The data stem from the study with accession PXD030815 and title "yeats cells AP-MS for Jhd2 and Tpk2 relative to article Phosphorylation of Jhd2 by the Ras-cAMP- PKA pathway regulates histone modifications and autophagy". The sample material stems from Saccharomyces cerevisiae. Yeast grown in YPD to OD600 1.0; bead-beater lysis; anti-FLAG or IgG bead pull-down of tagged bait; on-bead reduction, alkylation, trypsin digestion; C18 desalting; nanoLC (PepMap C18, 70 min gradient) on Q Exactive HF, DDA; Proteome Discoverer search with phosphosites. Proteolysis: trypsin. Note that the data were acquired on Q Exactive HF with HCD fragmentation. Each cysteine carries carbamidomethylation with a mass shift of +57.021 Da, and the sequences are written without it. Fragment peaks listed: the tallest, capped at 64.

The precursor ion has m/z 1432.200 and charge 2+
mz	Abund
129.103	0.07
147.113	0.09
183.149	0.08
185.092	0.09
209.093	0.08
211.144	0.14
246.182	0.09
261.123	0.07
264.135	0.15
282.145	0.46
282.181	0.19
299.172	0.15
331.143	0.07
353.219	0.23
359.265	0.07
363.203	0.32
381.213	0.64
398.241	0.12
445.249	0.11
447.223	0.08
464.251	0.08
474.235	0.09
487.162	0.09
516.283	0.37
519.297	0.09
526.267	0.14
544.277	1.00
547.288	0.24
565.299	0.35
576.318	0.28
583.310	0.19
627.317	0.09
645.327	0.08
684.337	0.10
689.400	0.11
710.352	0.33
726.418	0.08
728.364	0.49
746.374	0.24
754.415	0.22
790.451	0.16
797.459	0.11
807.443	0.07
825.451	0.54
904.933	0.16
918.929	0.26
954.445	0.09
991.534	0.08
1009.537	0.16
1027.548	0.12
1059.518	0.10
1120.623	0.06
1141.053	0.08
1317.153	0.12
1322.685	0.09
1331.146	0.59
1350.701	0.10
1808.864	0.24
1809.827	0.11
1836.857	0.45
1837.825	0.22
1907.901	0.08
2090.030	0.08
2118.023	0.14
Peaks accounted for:
147.113 → y1
246.182 → y2
359.265 → y3
519.297 → y4
576.318 → y5
689.400 → y6
790.451 → y7
1350.701 → y13
1836.857 → y18
918.929 → y18(2+)
1907.901 → y19
954.445 → y19(2+)
2118.023 → y21
1059.518 → y21(2+)
1141.053 → y22(2+)
1331.146 → y26(2+)
583.310 → b6
746.374 → b7
1027.548 → b10
129.103 → y1-18
185.092 → b2-18
282.145 → b3-18
565.299 → b6-18
728.364 → b7-18
1009.537 → b10-18
183.149 → internal-PL-28
211.144 → internal-PL
261.123 → internal-YP
282.181 → internal-PLA
331.143 → internal-LGC
381.213 → internal-PPSV
445.249 → internal-YPLA
447.223 → internal-PSVY
487.162 → internal-PGCGD
544.277 → internal-PPSVY
Likeliest peptide: TTPPSVYPLAPGCGDTT(+27.99)GSSVTLGCLVK
Certainty: unlikely, 30%
Alternative assignments: TTPPSVYPLAPGCGDT(+27.99)TGSSVTLGCLVK, unlikely, 30%; TTPPSVYPLAPGCGDTTGSS(+27.99)VTLGCLVK, unlikely, 10%; TTPPSVYPLAPGCGDTTGS(+27.99)SVTLGCLVK, unlikely, 10%
Precursor neutral mass: 2862.385 Da